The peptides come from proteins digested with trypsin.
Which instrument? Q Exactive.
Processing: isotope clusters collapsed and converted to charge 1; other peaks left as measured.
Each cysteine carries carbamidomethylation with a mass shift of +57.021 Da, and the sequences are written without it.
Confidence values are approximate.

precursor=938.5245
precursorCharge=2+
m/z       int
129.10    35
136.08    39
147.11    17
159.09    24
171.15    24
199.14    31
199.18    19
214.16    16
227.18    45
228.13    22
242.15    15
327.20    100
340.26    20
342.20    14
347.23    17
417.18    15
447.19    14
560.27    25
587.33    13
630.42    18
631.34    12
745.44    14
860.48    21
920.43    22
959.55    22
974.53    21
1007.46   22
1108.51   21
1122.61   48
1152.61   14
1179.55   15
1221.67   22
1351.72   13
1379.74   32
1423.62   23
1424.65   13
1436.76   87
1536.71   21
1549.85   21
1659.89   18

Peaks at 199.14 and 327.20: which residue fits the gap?
It works out to 128.06, which fits glutamine (Q) (residue mass 128.06).

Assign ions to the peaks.
129.10 y1-H2O; 136.08 Imm-Y; 147.11 y1; 171.15 a2; 199.14 b2; 199.18 LI-CO internal; 214.16 QI-CO internal; 227.18 LI internal; 228.13 VQ internal; 242.15 QI internal; 327.20 b3; 347.23 y3; 630.42 y6; 745.44 y7; 860.48 y8; 959.55 y9; 1122.61 y10; 1221.67 y11; 1379.74 y13; 1436.76 y14; 1549.85 y15; 1659.89 y16-H2O

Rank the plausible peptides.
VVQIGGTVYVDDGLISLK
Match probability: 0.99
Other possibilities: none in contention

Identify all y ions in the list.
y1, y3, y6, y7, y8, y9, y10, y11, y13, y14 and y15.

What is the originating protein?
Pyruvate kinase (NEMVEDRAFT_v1g157664, A7RER9), residues 162 to 179.

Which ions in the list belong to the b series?
b2 and b3.